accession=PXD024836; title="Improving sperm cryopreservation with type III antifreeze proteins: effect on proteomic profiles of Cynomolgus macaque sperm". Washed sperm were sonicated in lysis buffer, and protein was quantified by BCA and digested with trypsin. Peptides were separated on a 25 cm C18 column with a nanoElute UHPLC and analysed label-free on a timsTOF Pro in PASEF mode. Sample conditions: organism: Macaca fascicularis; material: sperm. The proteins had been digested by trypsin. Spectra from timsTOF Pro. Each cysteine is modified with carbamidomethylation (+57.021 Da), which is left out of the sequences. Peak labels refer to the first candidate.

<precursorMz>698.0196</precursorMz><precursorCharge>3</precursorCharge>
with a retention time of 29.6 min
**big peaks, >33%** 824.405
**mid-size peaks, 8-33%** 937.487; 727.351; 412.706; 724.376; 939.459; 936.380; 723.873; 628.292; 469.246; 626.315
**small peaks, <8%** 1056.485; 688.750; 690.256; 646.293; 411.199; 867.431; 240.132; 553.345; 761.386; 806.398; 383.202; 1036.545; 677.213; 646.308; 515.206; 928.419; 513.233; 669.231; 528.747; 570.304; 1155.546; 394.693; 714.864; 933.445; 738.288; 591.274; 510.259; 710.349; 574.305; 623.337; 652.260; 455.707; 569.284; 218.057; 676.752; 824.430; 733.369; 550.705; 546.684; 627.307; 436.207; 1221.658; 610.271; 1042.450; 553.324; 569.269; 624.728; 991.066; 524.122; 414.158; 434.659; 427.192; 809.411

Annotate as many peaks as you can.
[(569.284, "y4"), (626.315, "y5"), (727.351, "y6"), (824.405, "y7"), (412.706, "y7++"), (937.487, "y8"), (469.246, "y8++"), (1036.545, "y9"), (1221.658, "y11"), (723.873, "y13++"), (867.431, "y16++"), (939.459, "y18++"), (646.308, "b7"), (928.419, "b10"), (1056.485, "b11"), (1155.546, "b12"), (806.398, "y7-H2O"), (510.259, "y9-NH3++"), (574.305, "y10-NH3++"), (714.864, "y13-H2O++"), (628.292, "b7-H2O"), (724.376, "y13++ iso1")]

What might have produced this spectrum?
{"LTGSTGEPQGQVLPTGAWHR": 0.99}

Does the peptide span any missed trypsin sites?
Count: 0.

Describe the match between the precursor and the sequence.
Calculated m/z: 698.0239; error: -6.1 ppm.